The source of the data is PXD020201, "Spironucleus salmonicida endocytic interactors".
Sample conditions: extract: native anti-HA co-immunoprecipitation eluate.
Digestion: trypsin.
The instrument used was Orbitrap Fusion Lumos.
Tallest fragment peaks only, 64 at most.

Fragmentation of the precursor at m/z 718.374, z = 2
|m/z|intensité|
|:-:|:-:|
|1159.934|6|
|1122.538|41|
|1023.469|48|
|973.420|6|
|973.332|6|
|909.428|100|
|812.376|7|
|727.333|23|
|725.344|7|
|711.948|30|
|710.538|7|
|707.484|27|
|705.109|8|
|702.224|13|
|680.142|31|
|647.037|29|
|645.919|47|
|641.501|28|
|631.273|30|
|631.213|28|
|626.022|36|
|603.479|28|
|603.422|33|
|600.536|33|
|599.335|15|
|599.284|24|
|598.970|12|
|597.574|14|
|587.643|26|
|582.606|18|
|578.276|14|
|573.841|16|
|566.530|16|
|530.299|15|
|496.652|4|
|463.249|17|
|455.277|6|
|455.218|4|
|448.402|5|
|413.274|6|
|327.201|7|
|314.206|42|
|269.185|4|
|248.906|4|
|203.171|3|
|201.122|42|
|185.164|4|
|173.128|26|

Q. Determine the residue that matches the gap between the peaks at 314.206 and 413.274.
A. The two peaks differ by 99.068; this matches valine (V), residue mass 99.068.

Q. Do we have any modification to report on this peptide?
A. None to report.

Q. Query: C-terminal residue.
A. Residue: lysine (K).

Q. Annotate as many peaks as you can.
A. 463.249 = y4, 578.276 = y5 +D, 725.344 = y6 +F, 812.376 = y7 +S, 909.428 = y8 +P, 455.218 = y8^2, 1023.469 = y9 +N, 1122.538 = y10 +V, 201.122 = b2 +SL, 314.206 = b3 +I, 413.274 = b4 +V, 173.128 = a2, 327.201 = internal-IVN

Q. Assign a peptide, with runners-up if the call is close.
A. SLIVNPSFDSQTK (prob. 99%)

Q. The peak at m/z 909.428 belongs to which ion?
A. Peak m/z 909.428 -> y8: the last 8 residues (PSFDSQTK), charge 1+.